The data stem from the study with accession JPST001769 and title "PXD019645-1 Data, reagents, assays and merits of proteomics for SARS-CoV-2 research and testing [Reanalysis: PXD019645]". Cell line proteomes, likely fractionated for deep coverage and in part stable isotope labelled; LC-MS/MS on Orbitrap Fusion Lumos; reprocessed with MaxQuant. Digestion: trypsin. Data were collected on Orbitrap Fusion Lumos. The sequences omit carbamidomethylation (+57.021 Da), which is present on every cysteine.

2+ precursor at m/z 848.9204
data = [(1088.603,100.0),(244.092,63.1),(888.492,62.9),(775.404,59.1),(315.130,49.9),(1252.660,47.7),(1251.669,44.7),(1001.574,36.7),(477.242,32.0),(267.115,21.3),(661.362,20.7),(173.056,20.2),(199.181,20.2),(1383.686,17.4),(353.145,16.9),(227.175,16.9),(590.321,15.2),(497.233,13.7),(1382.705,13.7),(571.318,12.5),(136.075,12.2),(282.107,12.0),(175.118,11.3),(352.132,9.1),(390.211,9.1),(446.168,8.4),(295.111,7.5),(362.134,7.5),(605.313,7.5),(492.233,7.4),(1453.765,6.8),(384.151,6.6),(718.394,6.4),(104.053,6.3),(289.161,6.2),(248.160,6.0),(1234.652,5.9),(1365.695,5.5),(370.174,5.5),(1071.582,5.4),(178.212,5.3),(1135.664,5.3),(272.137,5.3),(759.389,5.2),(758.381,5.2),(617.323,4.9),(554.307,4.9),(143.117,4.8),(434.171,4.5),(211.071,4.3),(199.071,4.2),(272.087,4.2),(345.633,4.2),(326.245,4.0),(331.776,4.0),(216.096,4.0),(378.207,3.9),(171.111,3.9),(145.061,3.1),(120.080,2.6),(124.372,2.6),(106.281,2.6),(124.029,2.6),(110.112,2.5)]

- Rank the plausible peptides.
  DGAAMYSLINALSTNR
Confidence: 99%
Other candidates: none

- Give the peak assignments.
  y10: 1088.603
b3: 244.092
y8: 888.492
y7: 775.404
b4: 315.130
y11: 1251.669
y9: 1001.574
y4: 477.242
internal MY-CO: 267.115
y6: 661.362
b2: 173.056
internal LI-CO: 199.181
internal LI: 227.175
y5: 590.321
y12: 1382.705
immonium Y: 136.075
y1: 175.118
y3: 390.211
b5: 446.168
internal MY: 295.111
y13: 1453.765
immonium M: 104.053
y2: 289.161
y11-NH3: 1234.652
y12-NH3: 1365.695
y10-NH3: 1071.582
y2-NH3: 272.137
y7-NH3: 758.381
y11-H2O++: 617.323
a3: 216.096
a2: 145.061

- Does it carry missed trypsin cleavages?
  Zero.

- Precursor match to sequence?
  Referenced to the computed m/z of 848.9198, the error is +0.7 ppm.

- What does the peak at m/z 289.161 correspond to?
  The peak at m/z 289.161 comes from y2, that is, the last 2 residues (NR), charge 1+.

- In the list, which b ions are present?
  b2, b3, b4 and b5.